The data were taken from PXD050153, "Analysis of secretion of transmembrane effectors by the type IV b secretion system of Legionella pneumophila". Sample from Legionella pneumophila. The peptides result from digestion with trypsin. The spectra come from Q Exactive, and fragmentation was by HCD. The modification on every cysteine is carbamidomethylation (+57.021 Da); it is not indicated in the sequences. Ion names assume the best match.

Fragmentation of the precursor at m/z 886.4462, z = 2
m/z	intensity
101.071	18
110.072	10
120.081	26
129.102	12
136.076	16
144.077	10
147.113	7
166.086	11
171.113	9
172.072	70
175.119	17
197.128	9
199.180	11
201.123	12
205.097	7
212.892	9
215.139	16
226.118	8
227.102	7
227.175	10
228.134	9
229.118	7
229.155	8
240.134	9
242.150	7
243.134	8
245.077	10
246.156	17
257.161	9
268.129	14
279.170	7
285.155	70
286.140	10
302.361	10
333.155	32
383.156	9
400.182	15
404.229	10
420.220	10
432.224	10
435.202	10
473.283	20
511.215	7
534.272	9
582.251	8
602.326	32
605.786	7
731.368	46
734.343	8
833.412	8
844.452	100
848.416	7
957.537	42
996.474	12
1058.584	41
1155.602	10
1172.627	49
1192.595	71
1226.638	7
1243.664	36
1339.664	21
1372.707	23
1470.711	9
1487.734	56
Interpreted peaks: a2 at 144.077; int. GI at 171.113; b2 at 172.072; y1 at 175.119; int. TI-H2O at 197.128; int. IL-CO at 199.180; int. ID-CO at 201.123; int. TI at 215.139; int. IL at 227.175; int. NI at 228.134; int. ID at 229.118; int. LE at 243.134; int. DQ(+0.98) at 245.077; y2 at 246.156; a3 at 257.161; b3-NH3 at 268.129; b3 at 285.155; int. GID at 286.140; b4-NH3 at 383.156; b4 at 400.182; y4 at 473.283; b5-H2O at 511.215; b6-H2O at 582.251; y5 at 602.326; y6 at 731.368; y7 at 844.452; y8 at 957.537; y9 at 1058.584; y10-NH3 at 1155.602; y10 at 1172.627; y11-NH3 at 1226.638; y11 at 1243.664; y12 at 1372.707; y13-NH3 at 1470.711; y13 at 1487.734
Interpretation: NGIDQ(+0.98)ANTILEENIAR, 99%
Chemical formula: C73H122N22O29; Theoretical neutral mass: 1770.8748 Da; Precursor mass error: +1.7 ppm; Intensity explained: 68%; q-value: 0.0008; Protein's organism: Legionella pneumophila; Neutral mass: 1770.878 Da; Stretches of unproven order: N1-G2, N13-I14